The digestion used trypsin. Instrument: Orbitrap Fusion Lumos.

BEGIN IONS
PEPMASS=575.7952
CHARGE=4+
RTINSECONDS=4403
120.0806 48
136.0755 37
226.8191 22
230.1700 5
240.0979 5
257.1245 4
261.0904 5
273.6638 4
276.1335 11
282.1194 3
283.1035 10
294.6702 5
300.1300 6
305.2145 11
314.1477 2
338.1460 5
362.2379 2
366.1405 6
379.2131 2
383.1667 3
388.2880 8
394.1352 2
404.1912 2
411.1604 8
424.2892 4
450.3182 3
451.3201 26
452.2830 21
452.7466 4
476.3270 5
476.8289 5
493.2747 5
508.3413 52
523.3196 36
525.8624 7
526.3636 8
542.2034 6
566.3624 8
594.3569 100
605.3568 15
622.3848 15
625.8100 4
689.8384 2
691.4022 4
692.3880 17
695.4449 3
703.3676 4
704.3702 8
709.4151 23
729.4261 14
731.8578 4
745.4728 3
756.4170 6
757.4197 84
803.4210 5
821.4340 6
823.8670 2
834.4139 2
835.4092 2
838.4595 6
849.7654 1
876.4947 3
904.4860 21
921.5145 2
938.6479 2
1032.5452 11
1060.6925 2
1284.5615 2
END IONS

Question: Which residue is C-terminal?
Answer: K = lysine.

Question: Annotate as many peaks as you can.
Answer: 451.3201 -> y(1), 508.3413 -> y(2), 622.3848 -> y(3), 709.4151 -> y(4), 838.4595 -> y(5), 452.2830 -> b(1), 523.3196 -> b(2), 594.3569 -> b(3), 757.4197 -> b(4), 904.4860 -> b(5), 1032.5452 -> b(6), 605.3568 -> y(3)-NH3, 691.4022 -> y(4)-H2O, 692.3880 -> y(4)-NH3, 821.4340 -> y(5)-NH3, 625.8100 -> y(9)-H2O++, 689.8384 -> y(10)-H2O++, 424.2892 -> a(1), 566.3624 -> a(3), 729.4261 -> a(4), 876.4947 -> a(5), 257.1245 -> QQ internal, 261.0904 -> ME internal, 276.1335 -> FQ internal, 300.1300 -> QGN internal, 314.1477 -> QQG internal, 404.1912 -> FQQ internal, 120.0806 -> imm(F), 136.0755 -> imm(Y), 305.2145 -> whole tag

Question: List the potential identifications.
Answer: [+304.2071]-FAAYFQQGNMESNGK[+304.2071]
How sure: confident, 99%

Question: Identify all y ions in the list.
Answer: y1, y2, y3, y4 and y5.

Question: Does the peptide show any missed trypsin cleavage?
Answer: Zero.

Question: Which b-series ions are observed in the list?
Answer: b1, b2, b3, b4, b5 and b6.

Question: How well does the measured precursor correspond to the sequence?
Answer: m/z (calc) = 575.7961; error = -1.5 ppm.